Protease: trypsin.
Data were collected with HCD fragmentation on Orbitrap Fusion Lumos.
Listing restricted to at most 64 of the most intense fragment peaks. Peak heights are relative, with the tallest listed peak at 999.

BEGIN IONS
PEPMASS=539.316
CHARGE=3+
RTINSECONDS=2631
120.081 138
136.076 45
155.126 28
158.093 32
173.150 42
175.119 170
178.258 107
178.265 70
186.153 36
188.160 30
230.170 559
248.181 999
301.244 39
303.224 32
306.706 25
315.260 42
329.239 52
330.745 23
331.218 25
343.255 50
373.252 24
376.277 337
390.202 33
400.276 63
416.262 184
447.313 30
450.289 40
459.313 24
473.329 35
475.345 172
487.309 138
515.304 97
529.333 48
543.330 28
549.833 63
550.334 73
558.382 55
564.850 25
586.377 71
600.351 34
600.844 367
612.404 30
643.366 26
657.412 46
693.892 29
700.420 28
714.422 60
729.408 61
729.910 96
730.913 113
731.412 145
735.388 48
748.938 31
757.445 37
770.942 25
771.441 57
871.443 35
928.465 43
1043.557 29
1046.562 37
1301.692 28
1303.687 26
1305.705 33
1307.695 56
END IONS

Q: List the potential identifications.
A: [TMT6plex]-TK[TMT6plex]GPGWDLQR [high]

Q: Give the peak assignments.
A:
y1-NH3: 158.093
y1: 175.119
intact tag: 230.170
a1: 303.224
b1: 331.218
b3(2+): 373.252
y3: 416.262
b5(2+): 450.289
b6(2+): 543.330
b7(2+): 600.844
y9(2+): 643.366
y7: 871.443
y8: 928.465

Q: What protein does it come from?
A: Spliceosome associated factor 3, U4/U6 recycling protein (LOC100762447, A0A9J7FYV1), residues 50 to 59 (not unique: other genes encoding it, 1).

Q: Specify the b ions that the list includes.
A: b1, b3, b5, b6 and b7.